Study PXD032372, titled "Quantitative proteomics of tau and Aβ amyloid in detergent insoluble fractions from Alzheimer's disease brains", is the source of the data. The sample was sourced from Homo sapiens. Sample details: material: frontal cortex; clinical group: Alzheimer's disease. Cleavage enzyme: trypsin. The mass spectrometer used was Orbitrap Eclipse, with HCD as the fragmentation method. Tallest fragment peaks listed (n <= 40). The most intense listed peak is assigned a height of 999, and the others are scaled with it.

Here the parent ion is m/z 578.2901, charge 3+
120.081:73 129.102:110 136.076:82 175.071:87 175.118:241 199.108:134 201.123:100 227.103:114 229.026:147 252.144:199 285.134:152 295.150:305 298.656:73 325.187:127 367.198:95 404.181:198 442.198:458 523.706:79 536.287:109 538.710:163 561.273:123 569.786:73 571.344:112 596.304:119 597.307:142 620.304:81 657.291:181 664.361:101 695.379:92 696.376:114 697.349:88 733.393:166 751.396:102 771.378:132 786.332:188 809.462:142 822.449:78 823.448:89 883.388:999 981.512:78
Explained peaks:
175.118: y1
657.291: y5
786.332: y6
883.388: y7
442.198: y7^2
664.361: b6
751.396: b7
295.150: y2-NH3
733.393: b7-H2O
199.108: internal PE-CO
227.103: internal PE
325.187: internal PVQ
Proposed sequence: IPEPVQSVPEEESHR (confident)
Formula: C74H117N21O27; Error: +3.3 ppm; Bonds covered: 6 of 14; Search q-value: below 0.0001; Protein match: Ankyrin-2 (ANK2, Q01484); Position in protein: 2092-2106; Measured neutral mass: 1731.848 Da; Stretches of unproven order: I1-Q6, E11-H14